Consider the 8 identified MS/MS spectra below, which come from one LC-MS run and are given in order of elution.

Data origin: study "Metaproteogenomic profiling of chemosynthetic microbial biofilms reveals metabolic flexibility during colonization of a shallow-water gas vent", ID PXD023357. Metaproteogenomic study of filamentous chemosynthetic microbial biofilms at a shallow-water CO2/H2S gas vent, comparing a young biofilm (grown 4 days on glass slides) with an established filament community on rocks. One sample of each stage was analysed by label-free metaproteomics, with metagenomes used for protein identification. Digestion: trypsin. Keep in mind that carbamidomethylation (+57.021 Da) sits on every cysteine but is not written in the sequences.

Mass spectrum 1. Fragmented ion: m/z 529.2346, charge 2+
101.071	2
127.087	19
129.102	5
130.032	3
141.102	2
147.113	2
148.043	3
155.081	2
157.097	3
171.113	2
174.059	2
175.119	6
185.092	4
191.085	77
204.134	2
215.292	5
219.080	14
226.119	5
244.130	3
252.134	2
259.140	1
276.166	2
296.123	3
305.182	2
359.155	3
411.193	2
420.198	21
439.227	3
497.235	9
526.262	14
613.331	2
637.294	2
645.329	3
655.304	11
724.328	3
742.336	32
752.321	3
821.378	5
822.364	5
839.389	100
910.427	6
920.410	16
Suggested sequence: M(ox)APSESYTR (confidence 99%)
Monoisotopic mass: 1056.4546 Da
Matched peaks: 175.12 = y1 +R | 276.17 = y2 +T | 439.23 = y3 +Y | 526.26 = y4 +S | 655.30 = y5 +E | 742.34 = y6 +S | 839.39 = y7 +P | 420.20 = y7++ | 910.43 = y8 +A | 219.08 = b2 +M(ox)A | 259.14 = y2-NH3 | 637.29 = y5-H2O | 724.33 = y6-H2O | 821.38 = y7-H2O | 822.36 = y7-NH3 | 411.19 = y7-H2O++ | 155.08 = b2-CH4SO | 252.13 = b3-CH4SO | 191.09 = a2 | 497.24 = parent-CH4SO++ | 157.10 = PS-CO internal | 185.09 = PS internal

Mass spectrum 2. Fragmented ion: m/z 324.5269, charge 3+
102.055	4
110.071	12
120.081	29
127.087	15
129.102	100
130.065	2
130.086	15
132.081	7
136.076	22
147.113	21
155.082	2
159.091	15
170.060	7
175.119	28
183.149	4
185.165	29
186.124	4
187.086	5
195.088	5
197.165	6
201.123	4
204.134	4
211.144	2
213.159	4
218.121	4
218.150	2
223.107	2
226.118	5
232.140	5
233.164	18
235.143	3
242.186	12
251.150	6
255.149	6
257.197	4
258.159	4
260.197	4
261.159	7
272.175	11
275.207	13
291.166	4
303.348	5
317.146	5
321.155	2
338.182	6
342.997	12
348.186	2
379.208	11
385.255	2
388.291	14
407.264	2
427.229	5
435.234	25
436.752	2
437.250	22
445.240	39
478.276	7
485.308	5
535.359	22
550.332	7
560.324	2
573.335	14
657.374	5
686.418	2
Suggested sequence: VWIKPGSGK (confidence 99%)
Monoisotopic mass: 970.5600 Da
Matched peaks: 147.11 = y1 +K | 204.13 = y2 +G | 291.17 = y3 +S | 348.19 = y4 +G | 445.24 = y5 +P | 573.34 = y6 +K | 686.42 = y7 +I | 436.75 = y8++ +W | 129.10 = y1-H2O | 130.09 = y1-NH3 | 186.12 = y2-H2O | 427.23 = y5-H2O | 258.16 = a2 | 159.09 = immonium W

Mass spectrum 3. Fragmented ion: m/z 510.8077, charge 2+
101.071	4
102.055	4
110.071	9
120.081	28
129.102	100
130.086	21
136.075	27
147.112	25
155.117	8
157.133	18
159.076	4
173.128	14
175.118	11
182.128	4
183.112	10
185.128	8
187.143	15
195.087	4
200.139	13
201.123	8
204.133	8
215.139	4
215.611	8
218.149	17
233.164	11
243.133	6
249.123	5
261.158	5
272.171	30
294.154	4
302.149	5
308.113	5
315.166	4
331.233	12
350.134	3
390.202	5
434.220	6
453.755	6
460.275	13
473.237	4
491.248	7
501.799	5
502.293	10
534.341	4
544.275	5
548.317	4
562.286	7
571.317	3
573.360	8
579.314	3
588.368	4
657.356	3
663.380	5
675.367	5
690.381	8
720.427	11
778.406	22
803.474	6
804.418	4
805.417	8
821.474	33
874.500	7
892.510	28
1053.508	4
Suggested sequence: KATFIELAK (confidence 99%)
Monoisotopic mass: 1019.6015 Da
Matched peaks: 147.11 = y1 +K | 218.15 = y2 +A | 331.23 = y3 +L | 460.28 = y4 +E | 573.36 = y5 +I | 720.43 = y6 +F | 821.47 = y7 +T | 892.51 = y8 +A | 200.14 = b2 +KA | 690.38 = b6 | 874.50 = b8 +LA | 129.10 = y1-H2O | 130.09 = y1-NH3 | 201.12 = y2-NH3 | 182.13 = b2-H2O | 183.11 = b2-NH3 | 272.17 = b5-H2O++ | 501.80 = parent-H2O++ | 502.29 = parent-NH3++ | 157.13 = LA-CO internal | 185.13 = LA internal | 215.14 = IE-CO internal | 233.16 = FI-CO internal | 243.13 = IE internal | 249.12 = TF internal | 261.16 = FI internal | 390.20 = FIE internal | 491.25 = TFIE internal | 102.06 = immonium E | 120.08 = immonium F

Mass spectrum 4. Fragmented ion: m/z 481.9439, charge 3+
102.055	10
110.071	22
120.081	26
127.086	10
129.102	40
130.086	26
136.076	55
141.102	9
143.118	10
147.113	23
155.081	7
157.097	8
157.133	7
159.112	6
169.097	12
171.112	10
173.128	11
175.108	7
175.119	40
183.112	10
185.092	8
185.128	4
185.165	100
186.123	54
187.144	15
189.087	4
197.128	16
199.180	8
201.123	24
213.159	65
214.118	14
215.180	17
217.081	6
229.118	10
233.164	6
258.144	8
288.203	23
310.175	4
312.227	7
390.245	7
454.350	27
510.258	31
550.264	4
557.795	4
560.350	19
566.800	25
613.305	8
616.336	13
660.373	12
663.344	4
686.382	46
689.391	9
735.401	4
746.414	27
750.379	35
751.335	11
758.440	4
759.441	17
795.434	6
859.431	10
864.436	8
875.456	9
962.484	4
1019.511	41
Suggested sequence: VLVLGSEGEGLSKR (confidence 99%)
Monoisotopic mass: 1442.8093 Da
Matched peaks: 175.12 = y1 +R | 390.25 = y3 +SK | 560.35 = y5 +GL | 689.39 = y6 +E | 746.41 = y7 +G | 875.46 = y8 +E | 962.48 = y9 +S | 1019.51 = y10 +G | 510.26 = y10++ | 566.80 = y11++ +L | 616.34 = y12++ +V | 213.16 = b2 +VL | 312.23 = b3 +V | 557.80 = y11-H2O++ | 185.17 = a2 | 258.14 = LGS internal | 102.06 = immonium E

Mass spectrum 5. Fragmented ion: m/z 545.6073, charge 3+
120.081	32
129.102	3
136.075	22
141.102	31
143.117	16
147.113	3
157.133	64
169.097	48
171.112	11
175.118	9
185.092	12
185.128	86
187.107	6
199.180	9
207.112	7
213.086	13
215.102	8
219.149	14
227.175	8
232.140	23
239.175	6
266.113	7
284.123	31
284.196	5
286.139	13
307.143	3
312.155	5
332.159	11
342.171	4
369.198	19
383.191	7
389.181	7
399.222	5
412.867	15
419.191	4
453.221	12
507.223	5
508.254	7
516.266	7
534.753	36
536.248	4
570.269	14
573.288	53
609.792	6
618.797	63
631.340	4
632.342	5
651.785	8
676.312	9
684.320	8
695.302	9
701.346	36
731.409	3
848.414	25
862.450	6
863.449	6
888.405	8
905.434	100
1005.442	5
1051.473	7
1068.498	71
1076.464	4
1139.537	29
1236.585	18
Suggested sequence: IAVDPAYGFQGFHGR (confidence 99%)
Monoisotopic mass: 1633.8001 Da
Matched peaks: 175.12 = y1 +R | 232.14 = y2 +G | 369.20 = y3 +H | 516.27 = y4 +F | 573.29 = y5 +G | 701.35 = y6 +Q | 848.41 = y7 +F | 905.43 = y8 +G | 453.22 = y8++ | 1068.50 = y9 +Y | 534.75 = y9++ | 1139.54 = y10 +A | 570.27 = y10++ | 1236.59 = y11 +P | 618.80 = y11++ | 676.31 = y12++ +D | 185.13 = b2 +IA | 284.20 = b3 +V | 399.22 = b4 +D | 684.32 = y6-NH3 | 888.41 = y8-NH3 | 1051.47 = y9-NH3 | 157.13 = a2 | 141.10 = PA-CO internal | 143.12 = AV-CO internal | 169.10 = PA internal | 171.11 = AV internal | 185.09 = DP-CO internal | 187.11 = VD-CO internal | 213.09 = DP internal | 215.10 = VD internal | 284.12 = DPA internal | 286.14 = AVD internal | 312.16 = VDP internal | 332.16 = PAY internal | 383.19 = AVDP internal | 389.18 = PAYG internal | 536.25 = PAYGF internal | 120.08 = immonium F | 136.08 = immonium Y

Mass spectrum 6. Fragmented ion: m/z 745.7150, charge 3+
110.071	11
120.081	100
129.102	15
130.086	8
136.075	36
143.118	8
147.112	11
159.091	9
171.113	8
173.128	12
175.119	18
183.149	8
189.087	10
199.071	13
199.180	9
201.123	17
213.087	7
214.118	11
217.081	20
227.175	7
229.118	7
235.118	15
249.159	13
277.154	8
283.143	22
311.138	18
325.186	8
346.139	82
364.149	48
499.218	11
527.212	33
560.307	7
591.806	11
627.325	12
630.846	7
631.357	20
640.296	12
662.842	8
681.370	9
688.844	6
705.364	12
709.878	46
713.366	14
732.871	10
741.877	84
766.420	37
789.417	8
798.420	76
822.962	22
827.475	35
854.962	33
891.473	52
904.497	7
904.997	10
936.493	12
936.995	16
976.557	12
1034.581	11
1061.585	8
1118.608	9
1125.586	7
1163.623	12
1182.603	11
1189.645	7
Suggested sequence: DTFYIIGTAAGPHPYPLM(ox)VR (confidence 99%)
Monoisotopic mass: 2234.1194 Da
Matched peaks: 175.12 = y1 +R | 631.36 = y5 | 891.47 = y7 +PY | 1125.59 = y9 +PH | 1182.60 = y10 +G | 591.81 = y10++ | 627.33 = y11++ +A | 662.84 = y12++ +A | 713.37 = y13++ +T | 741.88 = y14++ +G | 798.42 = y15++ +I | 854.96 = y16++ +I | 936.49 = y17++ +Y | 217.08 = b2 +DT | 364.15 = b3 +F | 527.21 = b4 +Y | 640.30 = b5 +I | 827.48 = y7-CH4SO | 1061.59 = y9-CH4SO | 1118.61 = y10-CH4SO | 1189.65 = y11-CH4SO | 630.85 = y12-CH4SO++ | 681.37 = y13-CH4SO++ | 709.88 = y14-CH4SO++ | 732.87 = y14-H2O++ | 766.42 = y15-CH4SO++ | 789.42 = y15-H2O++ | 822.96 = y16-CH4SO++ | 904.50 = y17-CH4SO++ | 199.07 = b2-H2O | 346.14 = b3-H2O | 189.09 = a2 | 499.22 = a4 | 143.12 = IG-CO internal | 171.11 = IG internal | 199.18 = II-CO internal | 227.18 = II internal | 235.12 = PH internal | 249.16 = YI-CO internal | 277.15 = YI internal | 283.14 = FY-CO internal | 311.14 = FY internal | 110.07 = immonium H | 120.08 = immonium F | 136.08 = immonium Y | 905.00 = y17-CH4SO++ isotope | 937.00 = y17++ isotope

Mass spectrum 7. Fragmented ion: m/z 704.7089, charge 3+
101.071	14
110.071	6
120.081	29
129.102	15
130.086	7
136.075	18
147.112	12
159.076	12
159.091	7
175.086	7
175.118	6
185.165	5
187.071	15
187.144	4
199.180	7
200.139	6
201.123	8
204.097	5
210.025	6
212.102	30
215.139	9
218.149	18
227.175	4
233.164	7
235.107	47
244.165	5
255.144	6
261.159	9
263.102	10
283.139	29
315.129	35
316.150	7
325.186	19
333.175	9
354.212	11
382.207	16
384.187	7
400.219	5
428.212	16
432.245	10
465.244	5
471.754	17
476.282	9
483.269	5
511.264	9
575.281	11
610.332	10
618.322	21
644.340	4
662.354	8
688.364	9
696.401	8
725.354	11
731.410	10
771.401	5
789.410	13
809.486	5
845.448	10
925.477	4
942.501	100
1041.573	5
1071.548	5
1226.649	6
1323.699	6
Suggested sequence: DAQIFLTPGGAVPNIWVDAK (confidence 99%)
Monoisotopic mass: 2111.1051 Da
Matched peaks: 147.11 = y1 +K | 218.15 = y2 +A | 333.18 = y3 +D | 432.25 = y4 +V | 618.32 = y5 +W | 731.41 = y6 +I | 845.45 = y7 +N | 942.50 = y8 +P | 471.75 = y8++ | 1041.57 = y9 +V | 1226.65 = y12 +GGA | 1323.70 = y13 +P | 662.35 = y13++ | 187.07 = b2 +DA | 315.13 = b3 +Q | 428.21 = b4 +I | 575.28 = b5 +F | 688.36 = b6 +L | 789.41 = b7 +T | 1071.55 = b11 | 129.10 = y1-H2O | 130.09 = y1-NH3 | 200.14 = y2-H2O | 201.12 = y2-NH3 | 316.15 = y3-NH3 | 771.40 = b7-H2O | 925.48 = b9-H2O | 159.08 = a2 | 400.22 = a4 | 187.14 = LT-CO internal | 212.10 = PN internal | 215.14 = LT internal | 233.16 = IF-CO internal | 261.16 = IF internal | 283.14 = PGGA internal | 325.19 = PNI internal | 382.21 = AVPN internal | 511.26 = PNIW internal | 610.33 = PNIWV internal | 101.07 = immonium Q | 120.08 = immonium F | 159.09 = immonium W

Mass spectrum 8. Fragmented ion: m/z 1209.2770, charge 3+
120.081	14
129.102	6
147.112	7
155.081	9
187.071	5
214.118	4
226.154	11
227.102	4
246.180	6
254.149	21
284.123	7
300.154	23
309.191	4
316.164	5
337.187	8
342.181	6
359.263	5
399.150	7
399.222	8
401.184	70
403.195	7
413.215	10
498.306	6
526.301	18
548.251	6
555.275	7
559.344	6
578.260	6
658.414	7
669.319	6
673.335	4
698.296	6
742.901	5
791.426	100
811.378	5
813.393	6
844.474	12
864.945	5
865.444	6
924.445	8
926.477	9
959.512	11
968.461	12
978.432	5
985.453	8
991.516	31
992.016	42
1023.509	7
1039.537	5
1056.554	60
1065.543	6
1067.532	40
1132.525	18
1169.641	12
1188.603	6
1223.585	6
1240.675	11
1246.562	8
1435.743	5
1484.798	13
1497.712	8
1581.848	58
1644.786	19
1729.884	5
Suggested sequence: DAIVNPDKDVPEGFYPGVMPPFALPDADVAELVK (confidence 99%)
Monoisotopic mass: 3624.8062 Da
Matched peaks: 147.11 = y1 +K | 246.18 = y2 +V | 359.26 = y3 +L | 559.34 = y5 +AE | 658.41 = y6 +V | 844.47 = y8 +AD | 1056.55 = y10 +PD | 1169.64 = y11 +L | 1240.68 = y12 +A | 1484.80 = y14 +PF | 742.90 = y14++ | 1581.85 = y15 +P | 791.43 = y15++ | 187.07 = b2 +DA | 300.15 = b3 +I | 399.22 = b4 +V | 968.46 = b9 | 1067.53 = b10 +V | 1497.71 = b14 | 129.10 = y1-H2O | 1039.54 = y10-NH3 | 926.48 = y18-NH3++ | 155.08 = PG internal | 214.12 = VN internal | 227.10 = PE internal | 254.15 = PGV internal | 284.12 = PEG internal | 316.16 = PFA internal | 342.18 = PPF internal | 399.15 = PDAD internal | 413.22 = PPFA internal | 526.30 = PPFAL internal | 555.28 = PDKDV internal | 120.08 = immonium F